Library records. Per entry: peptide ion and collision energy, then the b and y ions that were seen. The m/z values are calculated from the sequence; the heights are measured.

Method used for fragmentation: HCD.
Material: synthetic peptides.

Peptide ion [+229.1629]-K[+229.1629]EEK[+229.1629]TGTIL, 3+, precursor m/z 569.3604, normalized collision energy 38
731.448 = 100 [b7++]
358.739 = 60 [b2++]
423.260 = 55 [b3++]
680.924 = 40 [b6++]
132.102 = 35 [y1+]
294.218 = 35 [b1++]
245.186 = 30 [y2+]
601.889 = 25 [b4++]
861.561 = 20 [y6+]
787.990 = 15 [b8++]
990.603 = 15 [y7+]
587.428 = 10 [b1+]
716.471 = 10 [b2+]
845.513 = 10 [b3+]
1119.646 = 10 [y8+]

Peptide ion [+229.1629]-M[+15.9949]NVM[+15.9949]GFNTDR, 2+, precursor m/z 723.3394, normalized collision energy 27
175.119 = 100 [y1+]
377.206 = 13 [b1+]
1271.560 = 13 [b9+]
590.317 = 7 [b3+]
709.326 = 7 [y6+]
737.352 = 7 [b4+]

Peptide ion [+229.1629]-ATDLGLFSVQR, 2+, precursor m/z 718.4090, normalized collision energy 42
517.282 = 100 [b3+]
687.387 = 91 [b5+]
175.119 = 89 [y1+]
919.536 = 70 [y8+]
800.472 = 60 [b6+]
301.207 = 42 [b1+]
402.255 = 21 [b2+]
630.366 = 18 [b4+]
806.452 = 18 [y7+]
1034.572 = 18 [b8+]
303.178 = 17 [y2+]
947.540 = 16 [b7+]
489.278 = 13 [y4+]
636.346 = 10 [y5+]
1135.611 = 10 [y10+]
749.430 = 4 [y6+]

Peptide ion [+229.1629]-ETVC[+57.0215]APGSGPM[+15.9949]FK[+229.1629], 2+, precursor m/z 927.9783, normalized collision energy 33
790.397 = 100 [b5+]
719.360 = 71 [b4+]
559.329 = 47 [b3+]
460.260 = 46 [b2+]
1065.560 = 43 [y8+]
359.213 = 42 [b1+]
376.276 = 36 [y1+]
523.344 = 19 [y2+]
1031.503 = 14 [b8+]
824.454 = 12 [y5+]
1088.524 = 11 [b9+]
1296.628 = 9 [y10+]
533.284 = 8 [y8++]
767.432 = 8 [y4+]
1136.597 = 8 [y9+]
944.471 = 7 [b7+]
911.486 = 5 [y6+]
968.507 = 5 [y7+]
568.802 = 2 [y9++]
1479.681 = 2 [b12+]
1496.744 = 2 [y12+]
670.380 = 1 [y3+]
1395.696 = 1 [y11+]

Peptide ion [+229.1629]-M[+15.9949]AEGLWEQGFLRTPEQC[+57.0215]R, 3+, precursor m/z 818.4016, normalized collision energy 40
175.119 = 100 [y1+]
689.304 = 96 [y5+]
463.208 = 59 [y3+]
1039.000 = 59 [y17++]
696.346 = 57 [y11++]
938.960 = 54 [y15++]
790.351 = 50 [y6+]
747.391 = 35 [b5+]
1247.593 = 28 [b9+]
1003.481 = 20 [y16++]
634.307 = 19 [b4+]
335.150 = 17 [y2+]
1062.513 = 13 [b7+]
377.206 = 12 [b1+]
632.317 = 12 [y10++]
933.470 = 12 [b6+]
1190.571 = 12 [b8+]
760.867 = 11 [y12++]
853.907 = 11 [y13++]
530.272 = 10 [y8++]
910.449 = 9 [y14++]
577.285 = 8 [b3+]
603.806 = 6 [y9++]
1059.536 = 5 [y8+]
448.243 = 4 [b2+]
832.427 = 4 [b12++]
1263.626 = 4 [y10+]
345.155 = 3 [y5++]
473.730 = 2 [y7++]

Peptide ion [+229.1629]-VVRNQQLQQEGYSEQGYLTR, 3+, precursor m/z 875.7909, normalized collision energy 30
726.910 = 100 [b10++]
1173.553 = 81 [y10+]
598.359 = 57 [b8++]
662.388 = 55 [b9++]
953.469 = 50 [y8+]
944.989 = 45 [b14++]
836.952 = 44 [b12++]
1302.596 = 41 [y11+]
737.394 = 39 [y6+]
477.788 = 34 [b6++]
755.420 = 34 [b11++]
175.119 = 31 [y1+]
534.330 = 31 [b7++]
1037.529 = 31 [b16++]
866.437 = 30 [y7+]
1430.655 = 28 [y12+]
1119.061 = 22 [b17++]
1149.067 = 22 [y19++]
609.336 = 21 [y5+]
1226.127 = 21 [b19++]
1175.603 = 20 [b18++]
1009.019 = 19 [b15++]
880.468 = 18 [b13++]
1195.711 = 16 [b8+]
329.239 = 15 [b1+]
1116.532 = 15 [y9+]
1067.652 = 14 [b7+]
1558.713 = 13 [y13+]
292.708 = 10 [b3++]
389.251 = 10 [y3+]
413.758 = 10 [b5++]
1099.533 = 9 [y18++]
349.729 = 7 [b4++]
276.167 = 6 [y2+]
428.307 = 6 [b2+]